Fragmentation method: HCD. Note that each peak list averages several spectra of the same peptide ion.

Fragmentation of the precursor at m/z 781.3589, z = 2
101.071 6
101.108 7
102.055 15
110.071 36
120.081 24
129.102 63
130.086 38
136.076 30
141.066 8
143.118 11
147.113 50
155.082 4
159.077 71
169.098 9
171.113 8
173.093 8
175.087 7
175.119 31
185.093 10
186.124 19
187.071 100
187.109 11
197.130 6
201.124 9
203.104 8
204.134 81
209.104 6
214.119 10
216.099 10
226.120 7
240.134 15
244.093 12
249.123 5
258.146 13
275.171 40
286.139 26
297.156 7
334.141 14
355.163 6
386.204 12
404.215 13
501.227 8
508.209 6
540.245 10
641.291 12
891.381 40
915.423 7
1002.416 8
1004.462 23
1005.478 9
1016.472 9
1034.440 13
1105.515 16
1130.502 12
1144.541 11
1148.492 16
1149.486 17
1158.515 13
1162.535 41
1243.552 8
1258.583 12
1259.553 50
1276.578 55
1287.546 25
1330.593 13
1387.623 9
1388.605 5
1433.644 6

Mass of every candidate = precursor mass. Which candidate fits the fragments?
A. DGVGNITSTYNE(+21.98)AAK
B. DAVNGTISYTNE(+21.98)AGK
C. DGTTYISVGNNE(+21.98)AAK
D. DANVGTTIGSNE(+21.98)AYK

B

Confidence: very high
Annotated peaks: y1 at 147.113; y2 at 204.134; y3 at 275.171; y6 at 641.291; y8 at 891.381; y9 at 1004.462; y10 at 1105.515; y11 at 1162.535; y12 at 1276.578; b2 at 187.071; b3 at 286.139; b12 at 1287.546; y1-H2O at 129.102; y1-NH3 at 130.086; y2-H2O at 186.124; y2-NH3 at 187.109; y12-NH3 at 1259.553; a2 at 159.077; a3 at 258.146; AV-CO internal at 143.118; AV internal at 171.113; IS internal at 201.124; VN internal at 214.119; TN internal at 216.099; NGTI internal at 386.204; imm(K) at 101.108; imm(Y) at 136.076; y9 M+1 at 1005.478